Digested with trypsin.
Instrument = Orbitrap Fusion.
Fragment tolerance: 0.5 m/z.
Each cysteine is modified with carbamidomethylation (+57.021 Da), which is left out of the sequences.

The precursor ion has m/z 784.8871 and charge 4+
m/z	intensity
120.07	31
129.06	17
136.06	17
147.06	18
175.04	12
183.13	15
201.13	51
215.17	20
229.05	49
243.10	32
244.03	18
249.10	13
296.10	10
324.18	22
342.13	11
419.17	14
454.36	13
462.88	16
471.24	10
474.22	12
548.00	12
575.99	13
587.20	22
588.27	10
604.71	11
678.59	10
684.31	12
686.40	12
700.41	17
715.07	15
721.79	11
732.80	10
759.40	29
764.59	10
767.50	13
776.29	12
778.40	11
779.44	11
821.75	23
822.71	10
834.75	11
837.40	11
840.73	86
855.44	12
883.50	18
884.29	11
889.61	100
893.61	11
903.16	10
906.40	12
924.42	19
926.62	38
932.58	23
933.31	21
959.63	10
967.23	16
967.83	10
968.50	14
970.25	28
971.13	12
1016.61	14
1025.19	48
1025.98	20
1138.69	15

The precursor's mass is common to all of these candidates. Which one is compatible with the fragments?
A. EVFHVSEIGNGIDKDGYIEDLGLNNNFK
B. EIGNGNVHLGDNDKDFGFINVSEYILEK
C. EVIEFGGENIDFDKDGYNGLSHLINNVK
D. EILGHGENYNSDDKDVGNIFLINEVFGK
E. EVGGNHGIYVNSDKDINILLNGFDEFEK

EVIEFGGENIDFDKDGYNGLSHLINNVK, listed as C.

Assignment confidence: very high
Matched peaks:
y1	147.06
y4	474.22
y5	587.20
y6	700.41
y7	837.40
y7^2+	419.17
y8	924.42
y8^2+	462.88
y10^2+	548.00
y12^2+	686.40
y13^2+	715.07
y18^2+	1025.19
y20^2+	1138.69
y23^3+	840.73
y24^3+	889.61
b2	229.05
b3	342.13
b4	471.24
b16^2+	883.50
b25^3+	926.62
y1-H2O	129.06
b3-H2O	324.18
a2	201.13
Imm-F	120.07
Imm-Y	136.06
y5 iso1	588.27